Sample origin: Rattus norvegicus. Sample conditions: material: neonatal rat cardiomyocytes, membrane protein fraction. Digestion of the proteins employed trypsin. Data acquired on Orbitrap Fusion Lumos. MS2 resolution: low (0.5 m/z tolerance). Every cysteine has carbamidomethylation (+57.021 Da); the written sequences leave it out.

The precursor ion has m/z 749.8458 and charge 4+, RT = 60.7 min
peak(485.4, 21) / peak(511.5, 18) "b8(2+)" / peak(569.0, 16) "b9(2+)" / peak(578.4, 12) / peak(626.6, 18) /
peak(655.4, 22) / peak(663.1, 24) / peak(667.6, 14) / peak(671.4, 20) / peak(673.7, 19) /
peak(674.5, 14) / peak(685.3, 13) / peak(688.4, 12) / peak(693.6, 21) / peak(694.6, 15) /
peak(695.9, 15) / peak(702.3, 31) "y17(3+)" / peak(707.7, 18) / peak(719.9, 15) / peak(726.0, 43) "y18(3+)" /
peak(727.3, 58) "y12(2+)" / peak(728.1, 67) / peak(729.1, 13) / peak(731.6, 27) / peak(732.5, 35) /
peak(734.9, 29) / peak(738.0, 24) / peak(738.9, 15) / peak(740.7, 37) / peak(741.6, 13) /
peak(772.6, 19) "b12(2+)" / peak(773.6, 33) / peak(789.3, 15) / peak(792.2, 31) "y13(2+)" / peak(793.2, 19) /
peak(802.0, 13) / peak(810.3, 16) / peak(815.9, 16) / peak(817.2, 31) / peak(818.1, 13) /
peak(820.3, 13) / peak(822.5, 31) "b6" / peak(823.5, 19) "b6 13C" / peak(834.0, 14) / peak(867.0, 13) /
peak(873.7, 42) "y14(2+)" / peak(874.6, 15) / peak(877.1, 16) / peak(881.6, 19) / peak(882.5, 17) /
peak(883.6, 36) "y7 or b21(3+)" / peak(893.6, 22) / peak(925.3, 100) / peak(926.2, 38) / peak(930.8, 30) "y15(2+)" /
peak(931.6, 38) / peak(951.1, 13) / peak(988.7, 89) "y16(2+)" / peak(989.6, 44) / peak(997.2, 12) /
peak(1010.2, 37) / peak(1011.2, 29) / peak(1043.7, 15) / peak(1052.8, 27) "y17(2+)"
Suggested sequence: FREFLEAQDDYEPSWSLQDKYSSR
Conf.: 0.90
Competing matches: n/a
Elemental formula: C134H190N34O45 | Share of listed intensity explained: 30% | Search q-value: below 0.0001